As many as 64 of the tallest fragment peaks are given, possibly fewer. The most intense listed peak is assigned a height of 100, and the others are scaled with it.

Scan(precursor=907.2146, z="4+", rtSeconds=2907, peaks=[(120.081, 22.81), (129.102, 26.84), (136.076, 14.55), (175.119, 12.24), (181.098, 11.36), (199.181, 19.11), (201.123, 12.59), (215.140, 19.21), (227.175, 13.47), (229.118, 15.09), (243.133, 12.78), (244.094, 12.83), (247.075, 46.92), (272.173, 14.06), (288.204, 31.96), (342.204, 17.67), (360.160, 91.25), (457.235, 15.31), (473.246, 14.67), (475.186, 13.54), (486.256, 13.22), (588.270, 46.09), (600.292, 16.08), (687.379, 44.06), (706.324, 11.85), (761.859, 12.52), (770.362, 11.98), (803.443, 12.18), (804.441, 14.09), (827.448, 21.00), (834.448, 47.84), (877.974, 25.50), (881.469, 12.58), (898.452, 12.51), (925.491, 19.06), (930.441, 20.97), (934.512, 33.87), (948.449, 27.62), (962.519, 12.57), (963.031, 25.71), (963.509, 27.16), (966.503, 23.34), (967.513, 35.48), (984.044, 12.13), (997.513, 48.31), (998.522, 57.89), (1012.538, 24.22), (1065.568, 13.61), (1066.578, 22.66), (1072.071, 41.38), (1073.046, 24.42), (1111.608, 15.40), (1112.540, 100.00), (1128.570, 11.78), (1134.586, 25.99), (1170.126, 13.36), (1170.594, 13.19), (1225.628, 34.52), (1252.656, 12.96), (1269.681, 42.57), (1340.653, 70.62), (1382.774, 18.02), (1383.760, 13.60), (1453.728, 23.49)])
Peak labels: y15²⁺ at 881.469 | y17²⁺ +AY at 998.522 | y18²⁺ +F at 1072.071 | b2 +IL at 227.175 | b8 at 925.491 | b9 +S at 1012.538 | y1-H2O at 129.102 | a2 at 199.181 | F immonium at 120.081 | Y immonium at 136.076
Proposed peptide: ILENVENISNEN[Deamidated]LFAYDMNENEKTIVKLLSK (0.20); alternatively ILENVENISN[Deamidated]ENLFAYDMNENEKTIVKLLSK (0.20); alternatively ILENVEN[Deamidated]ISNENLFAYDMNENEKTIVKLLSK (0.05); alternatively ILENVENISNENLFAYDMNENEKTIVKLLSK as its M+1 isotope (0.05)

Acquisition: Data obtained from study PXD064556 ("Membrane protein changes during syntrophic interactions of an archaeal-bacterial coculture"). Species listed for the study: Nitratidesulfovibrio vulgaris str. Hildenborough and Methanococcus maripaludis S2. Recorded for this sample: treatment: monoculture; material: whole cells; medium: CCMA medium, anaerobic, 37 °C; time: stationary phase. For digestion, trypsin was used. Which instrument and fragmentation? Orbitrap Exploris 480 and HCD.